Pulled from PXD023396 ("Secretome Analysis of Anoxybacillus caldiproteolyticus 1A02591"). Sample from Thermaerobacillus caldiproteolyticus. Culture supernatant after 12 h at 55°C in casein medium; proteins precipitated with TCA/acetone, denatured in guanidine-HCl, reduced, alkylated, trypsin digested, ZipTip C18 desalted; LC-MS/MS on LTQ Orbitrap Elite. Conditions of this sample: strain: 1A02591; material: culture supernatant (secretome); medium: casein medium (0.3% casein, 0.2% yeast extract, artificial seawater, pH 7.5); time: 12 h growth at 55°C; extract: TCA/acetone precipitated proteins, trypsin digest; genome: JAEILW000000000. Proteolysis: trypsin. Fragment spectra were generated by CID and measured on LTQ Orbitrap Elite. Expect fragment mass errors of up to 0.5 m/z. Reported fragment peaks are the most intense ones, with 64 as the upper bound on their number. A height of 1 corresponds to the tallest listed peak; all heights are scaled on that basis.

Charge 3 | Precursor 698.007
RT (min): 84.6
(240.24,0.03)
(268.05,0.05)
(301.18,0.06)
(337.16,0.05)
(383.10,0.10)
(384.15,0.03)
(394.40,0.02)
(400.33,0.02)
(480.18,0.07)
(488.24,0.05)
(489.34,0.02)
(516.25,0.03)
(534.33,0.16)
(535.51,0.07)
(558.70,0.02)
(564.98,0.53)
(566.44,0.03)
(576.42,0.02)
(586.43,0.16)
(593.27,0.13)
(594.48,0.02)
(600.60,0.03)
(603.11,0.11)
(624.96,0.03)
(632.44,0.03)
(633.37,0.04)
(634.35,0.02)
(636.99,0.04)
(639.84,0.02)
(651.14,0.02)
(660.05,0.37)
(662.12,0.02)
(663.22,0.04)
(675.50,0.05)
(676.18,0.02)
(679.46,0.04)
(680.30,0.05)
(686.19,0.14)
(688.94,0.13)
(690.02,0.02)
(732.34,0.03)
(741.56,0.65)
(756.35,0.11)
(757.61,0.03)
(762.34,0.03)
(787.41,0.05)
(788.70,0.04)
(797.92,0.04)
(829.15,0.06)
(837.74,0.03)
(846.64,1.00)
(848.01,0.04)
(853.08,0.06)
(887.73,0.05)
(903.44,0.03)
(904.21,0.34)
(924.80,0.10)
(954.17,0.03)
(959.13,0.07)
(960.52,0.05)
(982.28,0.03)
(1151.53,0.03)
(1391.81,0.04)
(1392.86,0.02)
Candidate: EGVDPIYFTSHMDTVVPGK
Reliability: 99%
Competing matches: n/a
Elemental formula: C94H142N22O30S | Calculated monoisotopic mass: 2090.9983 Da | Matched intensity: 64% | Protein: Tripeptide aminopeptidase (HNR31_000117, A0A7V9Z3L8) | Position in protein: 67-85
Fragment assignments: {"y15++ or y8": 846.64, "y13++": 741.56, "y15+++": 564.98, "y12++": 660.05, "y16++": 904.21, "y11++": 586.43, "b6-H2O": 593.27, "y16+++": 603.11, "b7-H2O": 756.35, "b4-H2O or y4-NH3": 383.10, "b5-H2O": 480.18, "y3": 301.18, "b3-H2O": 268.05, "b8-H2O": 903.44, "y18++": 982.28, "y4": 400.33}